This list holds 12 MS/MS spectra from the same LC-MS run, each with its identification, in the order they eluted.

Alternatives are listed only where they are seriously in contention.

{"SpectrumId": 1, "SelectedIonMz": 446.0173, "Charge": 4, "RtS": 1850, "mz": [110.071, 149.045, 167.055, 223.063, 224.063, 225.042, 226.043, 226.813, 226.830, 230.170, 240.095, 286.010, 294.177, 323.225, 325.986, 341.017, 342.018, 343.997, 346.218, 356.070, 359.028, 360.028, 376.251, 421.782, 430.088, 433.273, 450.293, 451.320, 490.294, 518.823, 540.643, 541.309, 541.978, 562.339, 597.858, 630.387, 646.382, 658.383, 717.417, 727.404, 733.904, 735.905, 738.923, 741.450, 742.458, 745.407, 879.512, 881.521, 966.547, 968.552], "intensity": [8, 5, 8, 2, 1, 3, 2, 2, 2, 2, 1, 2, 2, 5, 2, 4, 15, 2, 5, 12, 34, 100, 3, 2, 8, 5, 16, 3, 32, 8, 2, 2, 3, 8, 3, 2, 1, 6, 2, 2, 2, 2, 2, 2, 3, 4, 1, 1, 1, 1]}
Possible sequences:
#1 [+304.2071]-ANPLM[+15.9949]LQEIK[+304.2071]	0.90
Peak labels:
490.294: b2
597.858: y7 2+
451.320: y1
376.251: b1
541.309: y6 2+
646.382: y8 2+

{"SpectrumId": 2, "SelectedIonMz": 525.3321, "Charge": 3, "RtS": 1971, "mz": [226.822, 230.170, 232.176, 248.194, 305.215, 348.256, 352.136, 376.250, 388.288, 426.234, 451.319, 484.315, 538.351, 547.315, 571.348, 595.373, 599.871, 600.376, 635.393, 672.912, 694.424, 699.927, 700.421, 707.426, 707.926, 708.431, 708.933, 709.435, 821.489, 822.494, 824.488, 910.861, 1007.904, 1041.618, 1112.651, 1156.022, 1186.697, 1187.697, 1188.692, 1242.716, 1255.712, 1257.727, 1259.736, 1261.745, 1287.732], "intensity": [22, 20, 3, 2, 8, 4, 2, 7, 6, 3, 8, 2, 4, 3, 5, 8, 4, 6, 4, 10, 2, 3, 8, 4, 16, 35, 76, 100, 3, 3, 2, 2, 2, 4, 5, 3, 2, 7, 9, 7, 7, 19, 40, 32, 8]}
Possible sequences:
#1 [+304.2071]-AGNK[+304.2071]GSK[+304.2071]	0.90
Peak labels:
595.373: y3
305.215: whole tag
451.319: y1
376.250: b1
538.351: y2
348.256: a1
599.871: y6 2+
547.315: b3

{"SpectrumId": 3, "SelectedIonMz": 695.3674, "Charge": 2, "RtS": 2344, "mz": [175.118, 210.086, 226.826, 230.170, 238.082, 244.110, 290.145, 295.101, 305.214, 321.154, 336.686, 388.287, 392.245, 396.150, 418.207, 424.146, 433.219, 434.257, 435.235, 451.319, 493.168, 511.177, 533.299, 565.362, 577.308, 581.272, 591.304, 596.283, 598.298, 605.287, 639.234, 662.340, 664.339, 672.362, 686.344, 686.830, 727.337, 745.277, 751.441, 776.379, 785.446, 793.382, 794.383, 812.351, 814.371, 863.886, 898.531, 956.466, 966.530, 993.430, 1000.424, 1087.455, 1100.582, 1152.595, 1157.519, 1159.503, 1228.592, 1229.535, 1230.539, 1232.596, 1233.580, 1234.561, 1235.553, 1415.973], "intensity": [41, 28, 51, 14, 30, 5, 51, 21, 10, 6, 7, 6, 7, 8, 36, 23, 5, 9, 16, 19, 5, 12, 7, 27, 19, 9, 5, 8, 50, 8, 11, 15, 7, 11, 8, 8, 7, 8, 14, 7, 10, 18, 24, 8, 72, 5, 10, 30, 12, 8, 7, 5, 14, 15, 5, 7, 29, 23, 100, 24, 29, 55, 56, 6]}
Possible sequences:
#1 [+304.2071]-EHTILSDDR	0.99
Peak labels:
290.145: y2
175.118: y1
1100.582: b7
672.362: b3
898.531: b5
785.446: b4
305.214: whole tag
434.257: b1
605.287: y5
Another precursor seems to contribute: [+304.2071]-SADSEYPYR/2 at m/z 696.34, with y3 435.235, y4 598.298, y5 727.337, b5 794.383, y6 814.371

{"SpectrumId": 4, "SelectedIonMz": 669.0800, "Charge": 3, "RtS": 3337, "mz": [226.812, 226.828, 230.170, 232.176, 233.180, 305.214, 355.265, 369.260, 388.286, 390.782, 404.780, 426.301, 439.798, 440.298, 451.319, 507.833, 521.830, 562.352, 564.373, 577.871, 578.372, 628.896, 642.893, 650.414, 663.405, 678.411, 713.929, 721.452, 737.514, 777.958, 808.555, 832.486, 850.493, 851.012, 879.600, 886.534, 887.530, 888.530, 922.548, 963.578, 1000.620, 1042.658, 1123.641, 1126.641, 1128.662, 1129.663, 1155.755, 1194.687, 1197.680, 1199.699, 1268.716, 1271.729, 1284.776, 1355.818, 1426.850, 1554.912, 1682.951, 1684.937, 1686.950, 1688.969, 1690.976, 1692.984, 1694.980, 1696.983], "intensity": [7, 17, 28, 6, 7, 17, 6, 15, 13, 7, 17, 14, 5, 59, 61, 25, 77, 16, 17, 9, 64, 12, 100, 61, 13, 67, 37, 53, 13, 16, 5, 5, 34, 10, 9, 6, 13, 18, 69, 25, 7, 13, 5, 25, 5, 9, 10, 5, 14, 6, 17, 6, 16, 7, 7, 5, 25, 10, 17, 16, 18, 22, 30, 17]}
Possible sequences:
#1 [+304.2071]-K[+304.2071]AAYLEAAQK[+304.2071]	0.99
Peak labels:
642.893: b6 2+
521.830: b4 2+
678.411: b7 2+
578.372: b5 2+
650.414: y3
451.319: y1
440.298: b3 2+
721.452: y4
713.929: b8 2+
850.493: y5
963.578: y6
1126.641: y7
1268.716: y9
404.780: b2 2+
305.214: whole tag
777.958: b9 2+
562.352: y2-NH3
1284.776: b6
369.260: b1 2+
1197.680: y8
663.405: prec-NH3 3+
1042.658: b4
737.514: b1
1355.818: b7
1426.850: b8
1554.912: b9
832.486: y5-H2O
808.555: b2

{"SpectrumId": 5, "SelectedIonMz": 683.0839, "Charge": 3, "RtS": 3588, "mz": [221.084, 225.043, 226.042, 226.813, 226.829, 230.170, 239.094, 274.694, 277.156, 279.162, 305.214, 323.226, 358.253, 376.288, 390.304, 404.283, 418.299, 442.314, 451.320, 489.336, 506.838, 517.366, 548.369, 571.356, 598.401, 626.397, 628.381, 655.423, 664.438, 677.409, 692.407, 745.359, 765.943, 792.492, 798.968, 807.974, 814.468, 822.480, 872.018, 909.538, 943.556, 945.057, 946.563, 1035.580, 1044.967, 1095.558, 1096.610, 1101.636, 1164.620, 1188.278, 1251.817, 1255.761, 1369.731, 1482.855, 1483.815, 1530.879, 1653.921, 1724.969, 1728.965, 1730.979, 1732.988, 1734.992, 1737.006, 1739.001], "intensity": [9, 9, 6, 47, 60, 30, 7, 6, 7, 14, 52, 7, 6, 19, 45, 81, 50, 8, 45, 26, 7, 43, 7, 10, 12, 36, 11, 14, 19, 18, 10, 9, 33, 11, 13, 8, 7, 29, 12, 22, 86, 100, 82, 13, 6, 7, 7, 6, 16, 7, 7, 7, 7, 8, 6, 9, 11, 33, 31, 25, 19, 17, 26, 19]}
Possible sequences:
#1 [+304.2071]-VIFQNEEK[+304.2071]K[+304.2071]	0.99
Peak labels:
404.283: b1
305.214: whole tag
451.320: y1
517.366: b2
765.943: y7 2+
822.480: y8 2+
664.438: b3
376.288: a1
677.409: prec-NH3 3+
1164.620: b7
1035.580: b6
798.968: b8 2+
628.381: y5 2+
792.492: b4
571.356: y4 2+
692.407: y6 2+
1530.879: y7
442.314: y2 2+
1255.761: y5
506.838: y3 2+

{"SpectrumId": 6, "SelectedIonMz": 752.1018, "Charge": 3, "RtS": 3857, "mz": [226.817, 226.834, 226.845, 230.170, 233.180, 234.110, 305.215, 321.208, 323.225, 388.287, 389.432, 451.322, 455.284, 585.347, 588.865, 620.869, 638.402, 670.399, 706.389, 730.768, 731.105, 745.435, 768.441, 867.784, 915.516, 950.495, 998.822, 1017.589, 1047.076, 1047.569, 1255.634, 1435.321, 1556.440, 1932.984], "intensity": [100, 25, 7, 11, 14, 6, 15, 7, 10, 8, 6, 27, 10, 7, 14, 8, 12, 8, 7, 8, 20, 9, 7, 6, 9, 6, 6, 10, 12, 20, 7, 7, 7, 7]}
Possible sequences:
#1 [+304.2071]-GK[+304.2071]DM[+15.9949]IAVFETSK[+304.2071]	0.99
Peak labels:
451.322: y1
731.105: prec-CH4SO 3+ isotope
305.215: whole tag
455.284: b3 2+
915.516: y5
620.869: b6 2+
730.768: prec-CH4SO 3+
670.399: b7 2+
585.347: b5 2+
768.441: y4

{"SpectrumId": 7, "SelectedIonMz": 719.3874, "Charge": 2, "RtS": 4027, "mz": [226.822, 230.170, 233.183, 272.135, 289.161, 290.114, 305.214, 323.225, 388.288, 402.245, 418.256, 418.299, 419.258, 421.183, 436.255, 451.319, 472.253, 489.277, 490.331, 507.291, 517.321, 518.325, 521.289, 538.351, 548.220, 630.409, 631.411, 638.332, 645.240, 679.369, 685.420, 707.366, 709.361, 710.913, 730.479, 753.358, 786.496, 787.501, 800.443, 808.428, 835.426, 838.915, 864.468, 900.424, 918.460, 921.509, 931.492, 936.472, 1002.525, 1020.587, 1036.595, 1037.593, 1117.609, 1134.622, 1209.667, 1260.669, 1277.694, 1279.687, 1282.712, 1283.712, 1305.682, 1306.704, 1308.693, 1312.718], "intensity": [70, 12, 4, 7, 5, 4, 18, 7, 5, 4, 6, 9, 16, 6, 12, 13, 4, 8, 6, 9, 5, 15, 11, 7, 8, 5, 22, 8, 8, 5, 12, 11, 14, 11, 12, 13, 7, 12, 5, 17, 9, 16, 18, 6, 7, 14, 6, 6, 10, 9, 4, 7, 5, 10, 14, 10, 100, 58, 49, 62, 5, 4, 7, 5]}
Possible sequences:
#1 [+304.2071]-MAMDFSK[+304.2071]	0.90
Peak labels:
305.214: whole tag
451.319: y1
753.358: b4
685.420: y3
436.255: b1
1002.525: y6
507.291: b2
489.277: b2-H2O
638.332: b3
538.351: y2
900.424: b5
931.492: y5
800.443: y4
Another precursor seems to contribute: [+304.2071]-NVLVGYSLGGR/2 at m/z 719.92, with y3 289.161, y4 402.245, b2 518.325, b3 631.411, y7 709.361, b4 730.479, b5 787.501, y8 808.428, y9 921.509, y10 1020.587, b7 1037.593

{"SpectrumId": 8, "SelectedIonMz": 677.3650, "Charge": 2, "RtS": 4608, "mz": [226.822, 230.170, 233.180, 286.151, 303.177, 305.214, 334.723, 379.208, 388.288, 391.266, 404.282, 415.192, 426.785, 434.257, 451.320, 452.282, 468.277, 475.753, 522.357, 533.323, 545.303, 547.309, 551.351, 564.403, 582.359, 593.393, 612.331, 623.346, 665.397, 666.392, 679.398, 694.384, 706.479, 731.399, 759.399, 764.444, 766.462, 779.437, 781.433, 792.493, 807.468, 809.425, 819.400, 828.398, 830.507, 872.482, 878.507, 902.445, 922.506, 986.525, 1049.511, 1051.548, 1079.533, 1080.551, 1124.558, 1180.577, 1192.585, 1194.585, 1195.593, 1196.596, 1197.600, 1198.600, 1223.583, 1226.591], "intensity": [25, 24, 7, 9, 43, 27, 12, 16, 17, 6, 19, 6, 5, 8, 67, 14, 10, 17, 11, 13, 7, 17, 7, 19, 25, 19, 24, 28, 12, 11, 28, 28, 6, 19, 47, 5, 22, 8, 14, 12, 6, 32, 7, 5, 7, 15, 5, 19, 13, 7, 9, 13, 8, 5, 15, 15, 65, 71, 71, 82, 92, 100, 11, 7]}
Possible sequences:
#1 [+304.2071]-FGNWLEGAR	0.90
Peak labels:
303.177: y3
809.425: b4
623.346: b3
305.214: whole tag
902.445: y8
781.433: a4
452.282: b1
922.506: b5
1051.548: b6
286.151: y3-NH3
545.303: y5
415.192: y4-NH3
828.398: y7-NH3
Another precursor seems to contribute: [+304.2071]-VFNNNGEMLIAAK[+304.2071]/3 at m/z 677.05, with y1 451.320, y2 522.357, b2 551.351, y3 593.393, b3 665.397, y4 706.479, b4 779.437

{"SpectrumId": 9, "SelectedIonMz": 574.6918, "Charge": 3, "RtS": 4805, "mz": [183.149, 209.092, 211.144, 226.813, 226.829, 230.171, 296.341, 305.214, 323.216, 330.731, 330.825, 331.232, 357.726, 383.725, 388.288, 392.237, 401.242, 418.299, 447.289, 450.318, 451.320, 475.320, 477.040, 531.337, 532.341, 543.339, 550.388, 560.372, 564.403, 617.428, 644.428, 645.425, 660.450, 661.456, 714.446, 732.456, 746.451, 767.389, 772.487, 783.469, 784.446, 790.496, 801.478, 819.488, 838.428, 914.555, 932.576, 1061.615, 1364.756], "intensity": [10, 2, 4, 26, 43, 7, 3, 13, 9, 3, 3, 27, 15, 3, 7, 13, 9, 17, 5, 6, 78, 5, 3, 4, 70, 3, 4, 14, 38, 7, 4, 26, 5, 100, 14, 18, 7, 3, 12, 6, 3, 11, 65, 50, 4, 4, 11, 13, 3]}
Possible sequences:
#1 [+304.2071]-INISSIEPLK[+304.2071]	0.99
Peak labels:
661.456: y3
451.320: y1
532.341: b2
801.478: b5-H2O
819.488: b5
564.403: y2
331.232: y3 2+
645.425: b3
732.456: b4
418.299: b1
714.446: b4-H2O
1061.615: b7
305.214: whole tag
772.487: y4-H2O
790.496: y4
932.576: b6
183.149: int. PL-CO
401.242: int. ISSI
617.428: a3
914.555: b6-H2O
211.144: int. PL
644.428: y3-NH3

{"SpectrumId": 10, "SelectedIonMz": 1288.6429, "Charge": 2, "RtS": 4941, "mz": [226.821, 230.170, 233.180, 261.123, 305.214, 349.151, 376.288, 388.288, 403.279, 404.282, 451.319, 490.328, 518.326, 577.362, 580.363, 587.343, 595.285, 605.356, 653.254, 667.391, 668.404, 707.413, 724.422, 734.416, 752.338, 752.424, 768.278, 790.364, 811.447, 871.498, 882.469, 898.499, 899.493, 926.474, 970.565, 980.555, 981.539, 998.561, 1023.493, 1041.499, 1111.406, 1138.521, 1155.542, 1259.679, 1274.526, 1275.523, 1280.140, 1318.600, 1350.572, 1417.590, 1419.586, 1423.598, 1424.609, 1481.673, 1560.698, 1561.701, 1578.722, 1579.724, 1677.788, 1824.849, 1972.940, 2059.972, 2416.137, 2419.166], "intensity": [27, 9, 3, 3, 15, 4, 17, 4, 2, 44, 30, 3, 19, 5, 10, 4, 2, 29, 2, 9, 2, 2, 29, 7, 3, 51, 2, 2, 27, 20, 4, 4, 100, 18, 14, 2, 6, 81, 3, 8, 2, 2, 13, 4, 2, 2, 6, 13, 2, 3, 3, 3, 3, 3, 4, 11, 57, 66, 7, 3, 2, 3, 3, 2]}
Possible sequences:
#1 [+304.2071]-VNSFFVPYYNDDSGSEK[+304.2071]	0.99
Peak labels:
899.493: b5
998.561: b6
1579.724: y11 isotope
1578.722: y11
752.424: b4
404.282: b1
451.319: y1
605.356: b3
811.447: y5
871.498: a5
518.326: b2
926.474: y6
376.288: a1
305.214: whole tag
970.565: a6
1155.542: y8
1318.600: y9
1561.701: y11-NH3
580.363: y2
667.391: y3
1041.499: y7
1677.788: y12
734.416: b4-H2O
981.539: b6-NH3
577.362: a3
587.343: b3-H2O
882.469: b5-NH3
1560.698: y11-H2O
349.151: int. NSF
1824.849: y13
261.123: int. PY
1481.673: y10
1023.493: y7-H2O
490.328: a2
980.555: b6-H2O
768.278: int. PYYNDD
653.254: int. PYYND
1138.521: y8-NH3

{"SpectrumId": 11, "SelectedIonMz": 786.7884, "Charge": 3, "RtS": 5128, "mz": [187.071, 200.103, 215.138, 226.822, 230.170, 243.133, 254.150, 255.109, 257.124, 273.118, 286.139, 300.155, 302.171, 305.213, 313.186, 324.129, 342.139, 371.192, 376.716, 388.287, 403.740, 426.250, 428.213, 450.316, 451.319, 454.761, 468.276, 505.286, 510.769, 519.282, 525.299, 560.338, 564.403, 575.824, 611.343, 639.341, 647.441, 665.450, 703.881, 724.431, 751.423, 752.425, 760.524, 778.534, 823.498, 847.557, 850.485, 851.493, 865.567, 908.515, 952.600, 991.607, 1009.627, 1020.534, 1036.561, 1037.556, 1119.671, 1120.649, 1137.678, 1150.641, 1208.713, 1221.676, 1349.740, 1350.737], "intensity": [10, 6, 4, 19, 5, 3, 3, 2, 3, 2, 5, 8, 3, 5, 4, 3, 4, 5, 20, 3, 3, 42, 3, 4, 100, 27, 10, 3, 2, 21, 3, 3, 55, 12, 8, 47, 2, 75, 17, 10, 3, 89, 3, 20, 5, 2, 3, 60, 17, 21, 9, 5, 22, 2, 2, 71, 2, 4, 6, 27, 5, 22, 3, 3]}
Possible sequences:
#1 [+304.2071]-YGNLVGELAQGSSLTIK[+304.2071]	0.99
Peak labels:
451.319: y1
752.425: b4
665.450: y3
1037.556: b7
851.493: b5
564.403: y2
639.341: b3
1150.641: b8
1221.676: b9
1009.627: y7
908.515: b6
778.534: y4
865.567: y5
187.071: int. GE
468.276: b1
724.431: a4
952.600: y6
611.343: a3
300.155: int. GEL
1137.678: y8
200.103: int. AQ
286.139: int. VGE
305.213: whole tag
371.192: int. GELA
991.607: y7-H2O
1208.713: y9
823.498: a5
313.186: int. LAQ
1120.649: y8-NH3
215.138: int. LT
525.299: b2
760.524: y4-H2O
560.338: y8-H2O 2+
257.124: int. AQG
302.171: int. SLT
1350.737: b10 isotope
243.133: int. EL
1349.740: b10
647.441: y3-H2O
847.557: y5-H2O
255.109: int. QGS-H2O
1119.671: y8-H2O
273.118: int. QGS
1020.534: b7-NH3

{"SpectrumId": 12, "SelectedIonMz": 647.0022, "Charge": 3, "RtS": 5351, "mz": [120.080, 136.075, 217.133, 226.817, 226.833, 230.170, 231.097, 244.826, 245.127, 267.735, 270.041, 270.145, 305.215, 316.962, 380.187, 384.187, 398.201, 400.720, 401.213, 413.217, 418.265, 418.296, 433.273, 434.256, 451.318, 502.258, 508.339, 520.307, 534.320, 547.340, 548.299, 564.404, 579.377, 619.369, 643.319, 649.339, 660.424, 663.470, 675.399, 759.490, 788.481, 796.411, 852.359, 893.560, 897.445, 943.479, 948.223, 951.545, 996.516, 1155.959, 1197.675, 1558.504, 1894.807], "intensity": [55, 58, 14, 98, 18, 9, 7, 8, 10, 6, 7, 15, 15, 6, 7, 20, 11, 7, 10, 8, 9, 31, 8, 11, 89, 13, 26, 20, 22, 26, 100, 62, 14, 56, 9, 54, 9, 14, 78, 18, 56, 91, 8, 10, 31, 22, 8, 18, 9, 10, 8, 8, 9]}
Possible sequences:
#1 [+304.2071]-QSEFFVTFFTPER	0.99
Peak labels:
796.411: b4
120.080: imm F
649.339: b3
897.445: y7
943.479: b5
520.307: b2
384.187: y3-NH3
305.215: whole tag
502.258: y4
401.213: y3
996.516: y8
433.273: b1
Another precursor seems to contribute: [+304.2071]-LEQIYPFPATQVTEVLK[+304.2071]/4 at m/z 646.88, with y1 451.318, b2 547.340, y2 564.404, y3 663.470, b3 675.399, b4 788.481, y5 893.560, b5 951.545

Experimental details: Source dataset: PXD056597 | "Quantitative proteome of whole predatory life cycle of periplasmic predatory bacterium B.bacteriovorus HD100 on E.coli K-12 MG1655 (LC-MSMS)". Sample organism: Bdellovibrio bacteriovorus HD100. Conditions of this sample: strain: HD100 and K-12 MG1655; material: cell pellet; genotype: wild type; medium: Ca/HEPES buffer. Proteins were subjected to digestion with trypsin. Spectrometer: Orbitrap Fusion Lumos.